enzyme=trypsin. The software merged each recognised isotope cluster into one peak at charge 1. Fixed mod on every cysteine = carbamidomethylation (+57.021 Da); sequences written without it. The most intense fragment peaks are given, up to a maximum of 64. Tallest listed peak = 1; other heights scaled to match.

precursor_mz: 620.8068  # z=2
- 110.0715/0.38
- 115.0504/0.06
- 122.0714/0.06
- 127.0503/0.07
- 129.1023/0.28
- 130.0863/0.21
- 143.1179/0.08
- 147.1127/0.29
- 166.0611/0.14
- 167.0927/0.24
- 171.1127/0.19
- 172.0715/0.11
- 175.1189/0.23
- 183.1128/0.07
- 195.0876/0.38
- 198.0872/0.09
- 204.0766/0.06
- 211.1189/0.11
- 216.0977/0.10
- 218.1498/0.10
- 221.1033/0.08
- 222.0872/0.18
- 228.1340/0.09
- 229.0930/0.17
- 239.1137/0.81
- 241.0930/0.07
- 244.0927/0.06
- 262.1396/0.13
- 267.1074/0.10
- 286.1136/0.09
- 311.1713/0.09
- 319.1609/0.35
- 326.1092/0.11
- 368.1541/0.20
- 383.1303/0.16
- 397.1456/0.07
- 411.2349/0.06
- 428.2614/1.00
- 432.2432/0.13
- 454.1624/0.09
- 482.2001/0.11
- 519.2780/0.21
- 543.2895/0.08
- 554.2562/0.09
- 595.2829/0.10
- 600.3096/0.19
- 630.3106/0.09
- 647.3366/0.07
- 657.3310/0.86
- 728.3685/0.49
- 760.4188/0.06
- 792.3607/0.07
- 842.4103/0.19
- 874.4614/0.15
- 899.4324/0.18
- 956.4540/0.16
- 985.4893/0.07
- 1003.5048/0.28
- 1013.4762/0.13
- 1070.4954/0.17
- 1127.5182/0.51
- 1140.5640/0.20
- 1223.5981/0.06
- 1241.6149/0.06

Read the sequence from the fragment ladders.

Since the precursor at m/z 620.8068 has charge 2+, its neutral mass is 1239.599 Da.

Take water plus a proton (19.018) as the start and read the y series from the C-terminus:
y1 175.1189: +156.1011 = R
y 428.2614: +253.1425 = a mass that would fit P + R
y 543.2895: +115.0281 = perhaps D
y 600.3096: +57.0201 = G
y 657.3310: +57.0214 = G
y 728.3685: +71.0375 = A
y 842.4103: +114.0418 = N
y 899.4324: +57.0221 = G
y 956.4540: +57.0216 = G
y 1013.4762: +57.0222 = G
y 1070.4954: +57.0192 = G
y 1127.5182: +57.0228 = G
MH+ minus the last y ion: 113.09 = L/I

b series read N-terminus first; origin at a proton (1.007):
b2 171.1127: +170.1054 = a mass that would fit A + V, or G + L/I
b3 228.1340: +57.0213 = G

Sequence with mass gaps: LGGGGGNAGG{115.0281}{253.1425}R. Any L could be I.

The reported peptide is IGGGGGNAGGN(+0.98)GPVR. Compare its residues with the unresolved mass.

N(+0.98) accounts for the 115.0281 gap (calc. 115.027).
GPV accounts for the 253.1425 gap (calc. 253.143).
Whole peptide: calculated 1239.596 Da, measured 1239.599.

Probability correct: 99%
Fragment annotation:
- 143.1179: a2
- 171.1127: b2
- 172.0715: int GGG
- 175.1189: y1
- 228.1340: b3
- 229.0930: int GGN
- 286.1136: int GGGN
- 411.2349: y4-NH3
- 428.2614: y4
- 543.2895: y5
- 600.3096: y6
- 657.3310: y7
- 728.3685: y8
- 842.4103: y9
- 899.4324: y10
- 956.4540: y11
- 1013.4762: y12
- 1070.4954: y13
- 1127.5182: y14